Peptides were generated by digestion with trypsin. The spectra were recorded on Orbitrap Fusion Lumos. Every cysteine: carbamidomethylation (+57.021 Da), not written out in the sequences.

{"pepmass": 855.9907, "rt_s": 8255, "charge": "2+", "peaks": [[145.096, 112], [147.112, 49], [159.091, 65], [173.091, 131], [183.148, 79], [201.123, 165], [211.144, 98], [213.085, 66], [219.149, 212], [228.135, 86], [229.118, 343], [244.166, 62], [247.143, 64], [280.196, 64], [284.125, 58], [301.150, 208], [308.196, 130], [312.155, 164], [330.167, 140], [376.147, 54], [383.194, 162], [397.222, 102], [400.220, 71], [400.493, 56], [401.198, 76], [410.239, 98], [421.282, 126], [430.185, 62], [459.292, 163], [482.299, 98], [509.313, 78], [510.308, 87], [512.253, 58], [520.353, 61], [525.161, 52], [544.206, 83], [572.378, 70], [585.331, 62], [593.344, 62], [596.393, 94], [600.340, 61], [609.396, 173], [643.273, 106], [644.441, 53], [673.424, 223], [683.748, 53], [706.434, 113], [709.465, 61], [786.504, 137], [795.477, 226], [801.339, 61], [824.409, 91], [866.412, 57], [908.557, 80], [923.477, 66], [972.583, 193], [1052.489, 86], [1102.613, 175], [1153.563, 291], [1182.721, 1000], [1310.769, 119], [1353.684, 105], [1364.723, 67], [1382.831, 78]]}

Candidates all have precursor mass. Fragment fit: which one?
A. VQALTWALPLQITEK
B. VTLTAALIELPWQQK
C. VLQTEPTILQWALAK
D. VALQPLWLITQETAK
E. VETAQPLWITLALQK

Answer: E
Matched b and y ions by option: 2 for A, 2 for B, 1 for C, 2 for D and 11 for E.

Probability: 99%
Peak assignments: y10 (1182.721), b2 (229.118), y6 (673.424), internal TAQ (301.150), y8 (972.583), a2 (201.123), b3-H2O (312.155), y4 (459.292), b4-H2O (383.194), b3 (330.167), y7 (786.504), y11 (1310.769), internal PLW (397.222), internal AQPL (410.239), internal PLWI (510.308), b4 (401.198), y5 (572.378), immonium W (159.091), y1 (147.112)